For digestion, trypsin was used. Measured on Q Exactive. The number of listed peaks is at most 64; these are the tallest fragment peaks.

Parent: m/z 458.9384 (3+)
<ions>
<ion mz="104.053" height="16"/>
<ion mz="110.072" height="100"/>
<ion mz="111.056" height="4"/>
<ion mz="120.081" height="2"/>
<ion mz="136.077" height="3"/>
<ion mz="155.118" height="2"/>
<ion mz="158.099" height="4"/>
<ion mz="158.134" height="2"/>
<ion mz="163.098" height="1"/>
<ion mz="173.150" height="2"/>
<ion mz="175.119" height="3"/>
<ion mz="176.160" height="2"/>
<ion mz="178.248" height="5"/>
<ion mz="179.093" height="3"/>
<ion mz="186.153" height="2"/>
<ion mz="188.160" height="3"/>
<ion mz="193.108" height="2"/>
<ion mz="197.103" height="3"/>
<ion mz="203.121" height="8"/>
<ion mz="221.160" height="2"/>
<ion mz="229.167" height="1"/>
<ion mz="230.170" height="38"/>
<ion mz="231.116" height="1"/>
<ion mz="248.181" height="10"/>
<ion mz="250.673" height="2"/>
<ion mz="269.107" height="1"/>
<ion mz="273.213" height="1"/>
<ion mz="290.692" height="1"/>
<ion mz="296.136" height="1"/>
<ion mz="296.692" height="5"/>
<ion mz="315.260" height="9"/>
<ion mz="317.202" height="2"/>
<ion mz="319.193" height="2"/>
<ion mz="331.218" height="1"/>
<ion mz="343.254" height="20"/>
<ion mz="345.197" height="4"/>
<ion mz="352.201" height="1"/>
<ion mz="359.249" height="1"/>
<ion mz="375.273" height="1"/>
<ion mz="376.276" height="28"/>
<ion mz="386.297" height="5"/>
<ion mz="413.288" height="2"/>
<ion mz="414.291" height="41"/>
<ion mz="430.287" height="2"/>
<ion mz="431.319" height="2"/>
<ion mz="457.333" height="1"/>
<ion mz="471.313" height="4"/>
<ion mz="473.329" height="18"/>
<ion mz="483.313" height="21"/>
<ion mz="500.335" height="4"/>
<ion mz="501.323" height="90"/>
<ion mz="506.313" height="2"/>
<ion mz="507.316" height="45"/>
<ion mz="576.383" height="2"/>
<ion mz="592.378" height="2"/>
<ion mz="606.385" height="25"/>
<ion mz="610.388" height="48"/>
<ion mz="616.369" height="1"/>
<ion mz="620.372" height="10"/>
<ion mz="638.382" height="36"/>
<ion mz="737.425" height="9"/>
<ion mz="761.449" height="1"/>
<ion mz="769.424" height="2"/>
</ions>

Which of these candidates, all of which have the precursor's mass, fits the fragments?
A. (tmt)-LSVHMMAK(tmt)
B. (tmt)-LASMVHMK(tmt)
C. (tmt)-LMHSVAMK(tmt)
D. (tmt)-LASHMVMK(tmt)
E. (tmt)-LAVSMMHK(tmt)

D - (tmt)-LASHMVMK(tmt). Matched b and y ions per candidate: 3 for A, 5 for B, 3 for C, 9 for D and 3 for E.

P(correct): 0.99
Identified fragments:
110.07  immonium H
501.32  b3
610.39  a4
507.32  y2
414.29  b2
230.17  whole tag
638.38  b4
376.28  y1
606.39  y3
483.31  b3-H2O
343.25  b1
473.33  a3
104.05  immonium M
620.37  b4-H2O
737.43  y4
315.26  a1
203.12  int(MV-CO)
386.30  a2
769.42  b5
359.25  y1-NH3
231.12  int(MV)
269.11  int(HM)
296.14  int(ASH)